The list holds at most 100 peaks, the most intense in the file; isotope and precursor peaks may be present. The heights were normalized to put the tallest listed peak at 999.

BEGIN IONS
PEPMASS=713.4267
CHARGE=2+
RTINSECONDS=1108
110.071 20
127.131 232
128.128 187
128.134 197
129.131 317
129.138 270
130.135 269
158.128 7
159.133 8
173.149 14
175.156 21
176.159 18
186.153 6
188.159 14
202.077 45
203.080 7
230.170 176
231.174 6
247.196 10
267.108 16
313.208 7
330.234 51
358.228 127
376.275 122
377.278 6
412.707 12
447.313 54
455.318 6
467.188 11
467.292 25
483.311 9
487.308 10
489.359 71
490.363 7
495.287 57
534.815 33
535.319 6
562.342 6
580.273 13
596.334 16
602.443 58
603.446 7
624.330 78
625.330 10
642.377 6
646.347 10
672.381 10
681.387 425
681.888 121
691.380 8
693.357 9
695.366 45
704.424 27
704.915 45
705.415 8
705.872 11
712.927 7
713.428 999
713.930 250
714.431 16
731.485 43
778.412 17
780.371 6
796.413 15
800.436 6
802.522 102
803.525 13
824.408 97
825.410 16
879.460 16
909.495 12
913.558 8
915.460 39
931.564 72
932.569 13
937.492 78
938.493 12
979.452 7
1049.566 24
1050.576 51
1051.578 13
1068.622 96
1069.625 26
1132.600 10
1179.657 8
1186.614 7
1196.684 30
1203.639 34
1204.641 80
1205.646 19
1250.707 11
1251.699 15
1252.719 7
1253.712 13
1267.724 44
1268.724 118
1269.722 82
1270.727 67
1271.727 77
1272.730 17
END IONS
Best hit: [TMT6plex]-QHEAEIIK[TMT6plex] (confident, 99%)
PTMs: a TMT 6/10/11-plex tag on the N-terminus and a TMT 6/10/11-plex tag on K8; Protein match: M3 family peptidase (EU348_13950, A0A411DPH5); Location: 74-81; Observed mass: 1424.839 Da; Order not shown by the fragments: none
Annotated peaks: 110.071 is H immonium; 127.131 is reporter; 128.128 is reporter; 128.134 is reporter; 129.131 is reporter; 129.138 is reporter; 130.135 is reporter; 230.170 is intact tag; 231.174 is intact tag isotope; 267.108 is int(HE); 330.234 is a1; 358.228 is b1; 376.275 is y1; 377.278 is y1 isotope; 412.707 is b5++; 467.188 is int(HEAE); 467.292 is a2; 489.359 is y2; 490.363 is y2 isotope; 495.287 is b2; 534.815 is y7++; 535.319 is y7++ isotope; 596.334 is a3; 602.443 is y3; 603.446 is y3 isotope; 624.330 is b3; 625.330 is b3 isotope; 695.366 is b4; 704.424 is precursor-H2O++; 704.915 is precursor-NH3++; 705.415 is precursor-NH3++ isotope; 713.428 is precursor++; 713.930 is precursor++ isotope; 714.431 is precursor++ 2nd isotope; 731.485 is y4; 796.413 is a5; 802.522 is y5; 803.525 is y5 isotope; 824.408 is b5; 825.410 is b5 isotope; 909.495 is a6; 913.558 is y6-H2O; 931.564 is y6; 932.569 is y6 isotope; 937.492 is b6; 938.493 is b6 isotope; 1050.576 is b7; 1051.578 is b7 isotope; 1068.622 is y7; 1069.625 is y7 isotope

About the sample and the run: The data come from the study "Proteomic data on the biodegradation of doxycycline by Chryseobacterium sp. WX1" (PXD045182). Sample from Chryseobacterium sp. P567. Sample details: strain: WX1; material: cells; time: 24 h; medium: doxycycline degradation medium. Proteins were digested with trypsin. Mass spectrometer Orbitrap Exploris 480, fragmentation HCD.